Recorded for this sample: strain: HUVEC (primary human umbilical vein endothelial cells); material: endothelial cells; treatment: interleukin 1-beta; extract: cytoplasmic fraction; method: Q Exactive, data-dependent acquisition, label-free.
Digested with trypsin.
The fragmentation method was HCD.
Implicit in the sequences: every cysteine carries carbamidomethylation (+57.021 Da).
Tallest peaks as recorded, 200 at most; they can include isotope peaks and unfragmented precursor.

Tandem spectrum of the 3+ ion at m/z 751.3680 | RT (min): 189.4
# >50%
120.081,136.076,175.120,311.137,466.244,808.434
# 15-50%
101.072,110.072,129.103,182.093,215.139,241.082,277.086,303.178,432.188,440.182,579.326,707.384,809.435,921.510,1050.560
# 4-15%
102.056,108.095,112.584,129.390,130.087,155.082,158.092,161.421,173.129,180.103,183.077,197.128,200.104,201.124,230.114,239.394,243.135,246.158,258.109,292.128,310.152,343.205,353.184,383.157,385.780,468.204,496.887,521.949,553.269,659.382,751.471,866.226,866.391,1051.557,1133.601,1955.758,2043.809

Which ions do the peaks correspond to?
* 175.120 = y(1)+
* 303.178 = y(2)+
* 466.244 = y(3)+
* 579.326 = y(4)+
* 707.384 = y(5)+
* 808.434 = y(6)+
* 921.510 = y(7)+
* 1050.560 = y(8)+
* 200.104 = b(2)+
* 158.092 = y(1)-NH3+
* 1133.601 = y(9)-CH4SO+
* 182.093 = b(2)-H2O+
* 183.077 = b(2)-NH3+
* 310.152 = b(3)-H2O+
* 311.137 = b(3)-NH3+
* 440.182 = b(4)-NH3+
* 553.269 = b(5)-NH3+
* 101.072 = a(1)+
* 197.128 = internal LT-H2O
* 215.139 = internal LT
* 230.114 = internal TQ
* 243.135 = internal EL
* 258.109 = internal QE
* 277.086 = internal M(ox)E
* 292.128 = internal YQ
* 102.056 = Imm-E
* 136.076 = Imm-Y
* 809.435 = y(6)+ isotope
* 1051.557 = y(8)+ isotope

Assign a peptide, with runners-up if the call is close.
  QAQELEENLM(ox)ELTQIYQR, 0.99

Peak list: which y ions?
y1, y2, y3, y4, y5, y6, y7 and y8.

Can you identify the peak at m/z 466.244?
You are looking at y(3)+ at m/z 466.244, which corresponds to the last 3 residues (YQR), charge 1+.

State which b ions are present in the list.
b2.

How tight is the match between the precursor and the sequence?
Using the theoretical m/z of 751.3670, one obtains an error of +1.4 ppm.